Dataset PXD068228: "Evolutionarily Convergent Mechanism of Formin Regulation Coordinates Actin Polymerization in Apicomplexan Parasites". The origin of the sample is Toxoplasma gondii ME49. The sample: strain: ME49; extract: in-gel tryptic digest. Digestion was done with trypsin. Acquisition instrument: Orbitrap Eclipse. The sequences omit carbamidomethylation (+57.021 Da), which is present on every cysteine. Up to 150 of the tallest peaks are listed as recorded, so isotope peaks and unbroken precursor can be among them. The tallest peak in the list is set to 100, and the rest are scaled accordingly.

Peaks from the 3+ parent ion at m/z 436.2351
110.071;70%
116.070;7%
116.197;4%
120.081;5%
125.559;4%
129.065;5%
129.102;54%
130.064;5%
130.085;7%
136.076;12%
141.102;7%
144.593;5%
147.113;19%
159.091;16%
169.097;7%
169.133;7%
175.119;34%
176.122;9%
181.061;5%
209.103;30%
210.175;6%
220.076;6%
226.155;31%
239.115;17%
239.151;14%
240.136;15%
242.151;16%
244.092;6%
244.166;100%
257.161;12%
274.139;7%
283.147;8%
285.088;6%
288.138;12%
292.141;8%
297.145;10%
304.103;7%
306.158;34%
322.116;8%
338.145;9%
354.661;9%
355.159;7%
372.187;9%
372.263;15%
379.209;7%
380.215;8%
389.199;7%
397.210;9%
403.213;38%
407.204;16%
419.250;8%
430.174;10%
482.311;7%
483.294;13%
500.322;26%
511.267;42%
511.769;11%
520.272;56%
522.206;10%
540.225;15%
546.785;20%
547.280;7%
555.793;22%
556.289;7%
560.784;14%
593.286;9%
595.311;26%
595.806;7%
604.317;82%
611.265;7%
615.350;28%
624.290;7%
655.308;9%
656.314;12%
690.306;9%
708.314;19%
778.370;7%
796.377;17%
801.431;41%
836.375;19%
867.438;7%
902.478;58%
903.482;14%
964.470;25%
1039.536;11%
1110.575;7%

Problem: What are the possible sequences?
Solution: VPAHTWDQKPK
P(correct): 99%

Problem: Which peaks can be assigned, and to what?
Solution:
| m/z | ion |
|---|---|
| 110.071 | immonium H |
| 129.102 | y1-H2O |
| 130.085 | y1-NH3 |
| 141.102 | int PA-CO |
| 147.113 | y1 |
| 159.091 | immonium W |
| 169.097 | int PA |
| 169.133 | a2 |
| 209.103 | int AH |
| 226.155 | y2-H2O |
| 239.115 | int HT |
| 242.151 | y4-NH3^2+ |
| 244.092 | int DQ |
| 244.166 | y2 |
| 257.161 | int QK |
| 288.138 | int TW |
| 306.158 | int PAH |
| 372.187 | int DQK |
| 372.263 | y3 |
| 403.213 | y10^3+ |
| 407.204 | int PAHT |
| 430.174 | int WDQ |
| 482.311 | y4-H2O |
| 483.294 | y4-NH3 |
| 500.322 | y4 |
| 511.267 | y8-H2O^2+ |
| 511.769 | y8-H2O^2+ isotope |
| 520.272 | y8^2+ |
| 540.225 | int HTWD |
| 546.785 | y9-H2O^2+ |
| 547.280 | y9-NH3^2+ |
| 555.793 | y9^2+ |
| 593.286 | int PAHTW |
| 595.311 | y10-H2O^2+ |
| 604.317 | y10^2+ |
| 615.350 | y5 |
| 708.314 | int PAHTWD |
| 801.431 | y6 |
| 902.478 | y7 |
| 903.482 | y7 isotope |
| 1039.536 | y8 |
| 1110.575 | y9 |